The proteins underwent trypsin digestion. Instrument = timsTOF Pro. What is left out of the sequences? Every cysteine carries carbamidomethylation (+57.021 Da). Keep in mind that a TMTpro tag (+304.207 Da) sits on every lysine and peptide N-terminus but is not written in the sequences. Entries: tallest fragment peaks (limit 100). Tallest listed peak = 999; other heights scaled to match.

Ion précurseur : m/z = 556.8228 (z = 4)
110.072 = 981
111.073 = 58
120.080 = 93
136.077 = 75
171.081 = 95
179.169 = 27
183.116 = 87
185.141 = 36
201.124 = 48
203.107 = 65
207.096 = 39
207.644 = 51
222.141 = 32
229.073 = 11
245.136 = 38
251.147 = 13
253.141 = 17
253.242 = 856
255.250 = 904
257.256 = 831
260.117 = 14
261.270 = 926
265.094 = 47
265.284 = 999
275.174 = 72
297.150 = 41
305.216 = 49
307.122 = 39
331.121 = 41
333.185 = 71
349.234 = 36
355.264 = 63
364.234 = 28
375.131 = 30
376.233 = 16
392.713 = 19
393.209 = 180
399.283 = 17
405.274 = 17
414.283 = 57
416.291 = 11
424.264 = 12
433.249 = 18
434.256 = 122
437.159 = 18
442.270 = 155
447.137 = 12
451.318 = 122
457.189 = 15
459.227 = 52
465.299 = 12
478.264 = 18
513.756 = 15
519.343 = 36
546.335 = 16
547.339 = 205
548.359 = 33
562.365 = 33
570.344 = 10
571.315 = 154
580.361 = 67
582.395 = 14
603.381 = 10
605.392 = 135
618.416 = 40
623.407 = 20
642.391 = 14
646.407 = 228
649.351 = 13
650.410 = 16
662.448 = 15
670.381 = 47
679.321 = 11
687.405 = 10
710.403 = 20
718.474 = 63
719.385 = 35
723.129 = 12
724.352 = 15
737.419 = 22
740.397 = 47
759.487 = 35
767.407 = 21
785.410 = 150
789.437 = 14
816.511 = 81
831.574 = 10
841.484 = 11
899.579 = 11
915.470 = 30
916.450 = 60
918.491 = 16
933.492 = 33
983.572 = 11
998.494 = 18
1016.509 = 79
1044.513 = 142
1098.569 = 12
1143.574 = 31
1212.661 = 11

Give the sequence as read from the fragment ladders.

The precursor's neutral mass is 2223.262 Da, given m/z 556.8228 and charge 4+.

The y ions, taken from the C-terminus, build up from water plus a proton (19.018):
y1 451.318: +432.300 = K(+304.21)
y3 605.392: +154.074 = a gap that could be G + P
y4 718.474: +113.082 = L/I
y5 831.574: +113.100 = L/I
Last y -> MH+ (whole peptide): 1392.70 = a gap (residues unknown)

b-ion ladder, read starting at the N-terminus, from a single proton (1.007):
b1 442.270: +441.263 = H with the terminal +304.21
b2 571.315: +129.045 = E
b3 670.381: +99.066 = V
b4 785.410: +115.029 = D
b5 916.450: +131.040 = M
b6 1044.513: +128.063 = Q
b7 1143.574: +99.061 = V

b 1143.574 plus y 831.574 differs from the neutral mass plus two protons by 250.13 = a gap that could be H + L/I

These singly charged ions give only part of the sequence: HEVDMQV[250.13]LL[154.074]K. Mass does not tell L from I, so L stands for either.

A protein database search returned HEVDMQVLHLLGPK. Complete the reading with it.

LH accounts for the 250.13 gap (calc. 250.143).
GP accounts for the 154.074 gap (calc. 154.074).
Total: 2223.269 Da calculated, 2223.262 Da from the precursor.

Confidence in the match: high, 99%
Peak labels:
110.072 Imm-H
305.216 cleaved tag
364.234 internal LHL
375.131 internal DMQ
393.209 b4²⁺
414.283 a1
416.291 y5²⁺
442.270 b1
451.318 y1
513.756 b6-H2O²⁺
571.315 b2
605.392 y3
642.391 a3
646.407 y9-NH3²⁺
670.381 b3
718.474 y4
767.407 b4-H2O
785.410 b4
831.574 y5
916.450 b5
1016.509 a6
1044.513 b6
1143.574 b7